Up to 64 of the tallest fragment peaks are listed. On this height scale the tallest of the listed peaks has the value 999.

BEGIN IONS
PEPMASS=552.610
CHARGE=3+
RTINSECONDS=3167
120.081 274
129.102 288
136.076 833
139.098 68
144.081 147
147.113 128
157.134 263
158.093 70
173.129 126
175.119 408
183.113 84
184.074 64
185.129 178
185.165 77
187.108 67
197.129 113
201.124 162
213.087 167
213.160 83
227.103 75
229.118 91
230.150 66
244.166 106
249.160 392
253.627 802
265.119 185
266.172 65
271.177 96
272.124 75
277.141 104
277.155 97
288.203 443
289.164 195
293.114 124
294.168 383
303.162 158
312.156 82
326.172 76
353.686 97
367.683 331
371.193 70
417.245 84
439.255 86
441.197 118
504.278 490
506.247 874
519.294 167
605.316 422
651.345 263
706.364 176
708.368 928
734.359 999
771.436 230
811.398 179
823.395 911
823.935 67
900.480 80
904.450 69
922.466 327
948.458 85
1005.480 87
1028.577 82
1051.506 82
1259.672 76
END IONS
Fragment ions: 120.081 is immonium F, 158.093 is y1-17, 175.119 is y1, 187.108 is b3-18^2+, 201.124 is int(VE-28), 213.087 is int(PD), 229.118 is int(VE), 253.627 is b4^2+, 266.172 is a2, 271.177 is y2-17, 272.124 is int(VDG), 277.141 is b2-17, 288.203 is y2, 294.168 is b2, 303.162 is b5^2+, 312.156 is int(PDV), 367.683 is b6^2+, 417.245 is y3, 441.197 is int(PDVE), 504.278 is y4, 506.247 is b4, 605.316 is b5, 651.345 is y5, 706.364 is a6, 708.368 is y6, 734.359 is b6, 823.395 is y7, 904.450 is y8-18, 922.466 is y8, 948.458 is b8, 1005.480 is b9, 1051.506 is y9
ID: RHPDVEVDGFSELR
Reliability: near certain, 99%
PTMs: none; Elemental formula: C71H110N22O24; Theoretical neutral mass: 1654.8063 Da; From protein: Poly [ADP-ribose] polymerase 1 (PARP1, P09874); Position in protein: 65-78; Stretches of unproven order: R1-H2, P3-D4

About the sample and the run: The sample was obtained from Homo sapiens. Sample details: clinical group: histologically normal; time: fetal; material: liver; extract: basic reversed-phase peptide fractionation; method: basic reversed-phase fractionation, LTQ Orbitrap Elite; fraction: 23. The peptide ions were fragmented by HCD.